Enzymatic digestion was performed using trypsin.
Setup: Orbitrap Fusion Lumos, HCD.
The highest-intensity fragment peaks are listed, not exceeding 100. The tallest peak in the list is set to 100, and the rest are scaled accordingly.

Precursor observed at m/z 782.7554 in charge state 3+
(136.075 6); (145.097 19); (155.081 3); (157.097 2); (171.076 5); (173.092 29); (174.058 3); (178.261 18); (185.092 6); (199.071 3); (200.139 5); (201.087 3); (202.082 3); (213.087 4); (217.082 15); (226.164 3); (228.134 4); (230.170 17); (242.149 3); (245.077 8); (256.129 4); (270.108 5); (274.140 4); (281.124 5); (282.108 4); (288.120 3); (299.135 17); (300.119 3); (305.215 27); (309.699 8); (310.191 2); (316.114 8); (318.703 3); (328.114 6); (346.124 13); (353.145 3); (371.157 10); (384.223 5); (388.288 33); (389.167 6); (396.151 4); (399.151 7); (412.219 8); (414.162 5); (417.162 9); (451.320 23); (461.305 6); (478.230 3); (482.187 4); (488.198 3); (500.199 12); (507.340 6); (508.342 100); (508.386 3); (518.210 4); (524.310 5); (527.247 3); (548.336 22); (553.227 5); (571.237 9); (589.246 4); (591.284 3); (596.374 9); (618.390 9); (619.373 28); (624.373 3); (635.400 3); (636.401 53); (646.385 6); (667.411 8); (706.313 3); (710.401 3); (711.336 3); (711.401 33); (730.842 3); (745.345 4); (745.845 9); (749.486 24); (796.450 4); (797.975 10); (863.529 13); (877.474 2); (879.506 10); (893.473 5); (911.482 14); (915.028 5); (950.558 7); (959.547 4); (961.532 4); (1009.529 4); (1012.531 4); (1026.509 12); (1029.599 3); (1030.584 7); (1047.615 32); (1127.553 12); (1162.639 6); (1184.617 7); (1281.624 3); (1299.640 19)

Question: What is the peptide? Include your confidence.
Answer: {"TATDEAYK(+304.21)DPSNLQGK(+304.21)": "confident, 99%"}

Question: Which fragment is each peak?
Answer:
mz,ion
508.342,y2
636.401,y3
711.401,int YK(+304.21)D
1047.615,y7
173.092,b2
619.373,y3-NH3
305.215,cleaved tag
749.486,y4
451.320,y1
548.336,int K(+304.21)D
145.097,a2
1299.640,b9
299.135,int PSN
217.082,int TD
346.124,int TDE
863.529,y5
500.199,b5-H2O
371.157,b4-H2O
797.975,y9++
879.506,y10++
571.237,b6-H2O
596.374,int YK(+304.21)
618.390,y3-H2O
417.162,int ATDE
316.114,int DEA
412.219,int PSNL
245.077,int DE
667.411,int AYK(+304.21)
1184.617,b8
1030.584,y7-NH3
950.558,y6
1162.639,y8
185.092,int PS
136.075,immonium Y
389.167,b4
328.114,int TDE-H2O
281.124,int PSN-H2O
524.310,y7++
200.139,int NL-CO
915.028,y11++
414.162,int DPSN
270.108,int ATD-H2O
213.087,int DP
274.140,b3
282.108,int DPS-H2O
589.246,b6
256.129,b3-H2O
796.450,int EAYK(+304.21)
518.210,b5
228.134,int NL
201.087,int EA
155.081,b2-H2O
202.082,int SN
300.119,int DPS
226.164,y1++
1281.624,b9-H2O
288.120,int ATD
1029.599,y7-H2O
318.703,y3++
199.071,int TD-H2O
242.149,int LQ
310.191,y3-NH3++
157.097,int PS-CO